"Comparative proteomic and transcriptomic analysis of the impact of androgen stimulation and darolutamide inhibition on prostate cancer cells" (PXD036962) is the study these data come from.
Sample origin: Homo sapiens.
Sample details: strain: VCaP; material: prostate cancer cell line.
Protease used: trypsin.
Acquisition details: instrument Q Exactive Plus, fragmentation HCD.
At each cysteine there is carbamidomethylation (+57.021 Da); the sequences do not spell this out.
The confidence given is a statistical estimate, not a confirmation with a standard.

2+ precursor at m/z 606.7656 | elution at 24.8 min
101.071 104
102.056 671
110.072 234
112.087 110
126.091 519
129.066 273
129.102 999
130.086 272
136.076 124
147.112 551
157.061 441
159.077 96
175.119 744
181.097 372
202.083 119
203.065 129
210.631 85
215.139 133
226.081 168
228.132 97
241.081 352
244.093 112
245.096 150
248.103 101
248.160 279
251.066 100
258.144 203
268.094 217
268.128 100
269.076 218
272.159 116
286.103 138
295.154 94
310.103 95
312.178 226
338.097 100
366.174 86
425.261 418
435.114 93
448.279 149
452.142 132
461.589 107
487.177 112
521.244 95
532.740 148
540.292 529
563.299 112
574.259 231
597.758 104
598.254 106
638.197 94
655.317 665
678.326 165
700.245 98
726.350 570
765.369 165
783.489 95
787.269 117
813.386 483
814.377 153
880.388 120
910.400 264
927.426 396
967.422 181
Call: [+27.9949]-QENSADDLHR (confidence 80%) / something unlisted (confidence 20%)
Observed mass: 1211.517 Da
Ions assigned:
y1 175.119
y2 312.178
y3 425.261
y4 540.292
y5 655.317
y6 726.350
y7 813.386
y8 927.426
b1 157.061
b2 286.103
b4 487.177
y2-NH3 295.154
y8-NH3 910.400
b2-H2O 268.094
b2-NH3 269.076
a1 129.066
precursor-H2O^2 597.758
precursor-NH3^2 598.254
internal-SA 159.077
internal-NS 202.083
internal-EN-H2O 226.081
internal-EN 244.093
internal-DLH 366.174
imm(Q) 101.071
imm(E) 102.056
imm(H) 110.072
imm(R-NH3) 112.087